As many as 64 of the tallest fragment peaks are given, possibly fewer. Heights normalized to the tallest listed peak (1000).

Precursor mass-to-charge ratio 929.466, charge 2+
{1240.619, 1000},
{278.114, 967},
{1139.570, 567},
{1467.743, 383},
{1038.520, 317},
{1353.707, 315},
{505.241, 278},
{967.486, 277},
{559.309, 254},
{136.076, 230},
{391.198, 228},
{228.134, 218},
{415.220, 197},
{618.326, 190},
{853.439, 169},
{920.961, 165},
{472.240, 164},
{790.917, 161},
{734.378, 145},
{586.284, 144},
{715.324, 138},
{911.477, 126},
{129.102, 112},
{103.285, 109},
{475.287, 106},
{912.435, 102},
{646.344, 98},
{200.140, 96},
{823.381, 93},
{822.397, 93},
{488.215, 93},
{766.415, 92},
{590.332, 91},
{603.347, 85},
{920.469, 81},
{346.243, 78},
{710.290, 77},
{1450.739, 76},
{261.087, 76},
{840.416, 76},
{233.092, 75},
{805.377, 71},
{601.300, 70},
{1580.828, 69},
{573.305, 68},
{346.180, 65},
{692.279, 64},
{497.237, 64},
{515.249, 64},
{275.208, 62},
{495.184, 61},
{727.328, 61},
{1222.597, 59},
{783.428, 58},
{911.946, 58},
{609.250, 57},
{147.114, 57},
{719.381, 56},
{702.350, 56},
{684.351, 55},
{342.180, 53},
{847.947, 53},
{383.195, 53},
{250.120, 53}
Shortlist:
  YNINLTTANSYQEAKK (90%)
Backbone bonds with an ion: 15 of 15 | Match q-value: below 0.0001 | Protein match: Response regulator receiver (Celly_2658, F0R9Y0)
Annotation:
129.10,y1-H2O
136.08,Y immonium
147.11,y1
200.14,int AK
228.13,int NI
250.12,a2
261.09,b2-NH3
275.21,y2
278.11,b2
342.18,int NIN
346.24,y3
391.20,b3
475.29,y4
488.22,b4-NH3
505.24,b4
590.33,a5
601.30,b5-NH3
603.35,y5
618.33,b5
702.35,b6-NH3
719.38,b6
734.38,y13++
766.42,y6
790.92,y14++
847.95,y15++
853.44,y7
920.47,p-H2O++
920.96,p-NH3++
967.49,y8
1038.52,y9
1139.57,y10
1222.60,y11-H2O
1240.62,y11
1353.71,y12
1467.74,y13
1580.83,y14

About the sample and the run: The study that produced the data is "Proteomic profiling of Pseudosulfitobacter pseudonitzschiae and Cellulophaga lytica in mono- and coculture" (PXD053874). The study's record names Cellulophaga lytica and Pseudosulfitobacter pseudonitzschiae. Sample conditions: material: cells from agar colonies; medium: RMAR agar (1.2% agar). Peptides were generated by digestion with trypsin. Instrument = Orbitrap Exploris 480; fragmentation = HCD.